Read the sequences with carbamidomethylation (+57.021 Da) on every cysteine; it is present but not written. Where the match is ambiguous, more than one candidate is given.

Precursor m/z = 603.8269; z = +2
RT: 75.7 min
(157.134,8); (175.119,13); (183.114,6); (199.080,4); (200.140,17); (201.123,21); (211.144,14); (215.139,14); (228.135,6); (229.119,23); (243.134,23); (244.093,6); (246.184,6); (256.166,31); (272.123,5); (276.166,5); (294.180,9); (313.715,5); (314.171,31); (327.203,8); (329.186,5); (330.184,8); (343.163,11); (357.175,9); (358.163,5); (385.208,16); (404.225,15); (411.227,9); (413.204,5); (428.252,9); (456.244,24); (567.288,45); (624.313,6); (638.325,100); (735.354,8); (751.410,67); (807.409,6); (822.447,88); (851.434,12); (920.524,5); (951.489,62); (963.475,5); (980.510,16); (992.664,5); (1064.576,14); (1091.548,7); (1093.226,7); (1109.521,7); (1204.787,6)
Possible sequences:
1) AALEAIAYQTR	99%
PTMs: none
Formula: C53H87N15O17
Mass error: -1.0 ppm
Intensity explained: 66%
Bonds covered: 9 of 10
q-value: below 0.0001
Protein: Glycerol kinase (glpK, O66746)
Residues: 371-381
Measured neutral mass: 1205.639 Da
Order taken from the database: none
Peak assignments: 175.119 = y1, 215.139 = LE-CO internal, 243.134 = LE internal, 256.166 = b3, 276.166 = y2, 314.171 = ALE internal, 385.208 = b4, 404.225 = y3, 428.252 = a5, 456.244 = b5, 567.288 = y4, 638.325 = y5, 751.410 = y6, 822.447 = y7, 951.489 = y8, 1064.576 = y9

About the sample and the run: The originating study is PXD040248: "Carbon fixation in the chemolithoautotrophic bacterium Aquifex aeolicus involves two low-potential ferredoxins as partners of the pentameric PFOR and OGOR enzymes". Organism of origin: Aquifex aeolicus. Conditions of this sample: strain: VF5; material: cells; medium: SME mineral medium with H2/CO2 and thiosulfate; time: late exponential phase; extract: soluble fraction. For digestion, trypsin was used. The mass spectrometer used was Q Exactive, with HCD as the fragmentation method.